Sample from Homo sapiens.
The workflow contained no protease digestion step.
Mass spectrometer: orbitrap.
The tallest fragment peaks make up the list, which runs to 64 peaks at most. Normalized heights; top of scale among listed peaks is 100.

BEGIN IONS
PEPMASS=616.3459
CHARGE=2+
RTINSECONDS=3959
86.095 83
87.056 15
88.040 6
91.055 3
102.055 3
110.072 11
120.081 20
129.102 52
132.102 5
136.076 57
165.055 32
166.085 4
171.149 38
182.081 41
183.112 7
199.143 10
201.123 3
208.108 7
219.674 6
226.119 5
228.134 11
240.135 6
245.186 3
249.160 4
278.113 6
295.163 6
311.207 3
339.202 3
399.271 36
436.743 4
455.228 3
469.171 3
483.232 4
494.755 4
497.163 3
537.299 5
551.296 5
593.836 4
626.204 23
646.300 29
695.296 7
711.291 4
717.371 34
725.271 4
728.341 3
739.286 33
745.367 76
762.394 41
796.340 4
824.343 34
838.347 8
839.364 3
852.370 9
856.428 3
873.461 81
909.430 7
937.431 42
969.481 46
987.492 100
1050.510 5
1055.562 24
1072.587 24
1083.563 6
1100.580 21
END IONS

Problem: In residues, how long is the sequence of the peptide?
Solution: 9 residues in total.

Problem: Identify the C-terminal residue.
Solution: That is leucine or isoleucine (L/I).

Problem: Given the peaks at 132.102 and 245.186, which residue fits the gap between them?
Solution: Gap of 113.084 observed, consistent with residue mass 113.084 for leucine or isoleucine (L/I).

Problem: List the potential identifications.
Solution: RYYYVKNII, confident

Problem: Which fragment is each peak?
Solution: 86.095 immonium L/I, 87.056 immonium N, 132.102 y1, 136.076 immonium Y, 228.134 internal NI, 245.186 y2, 483.232 b3, 646.300 b4, 717.371 a5, 728.341 b5-NH3, 745.367 b5, 856.428 b6-NH3, 873.461 b6, 969.481 b7-H2O, 987.492 b7, 1072.587 a8, 1083.563 b8-NH3, 1100.580 b8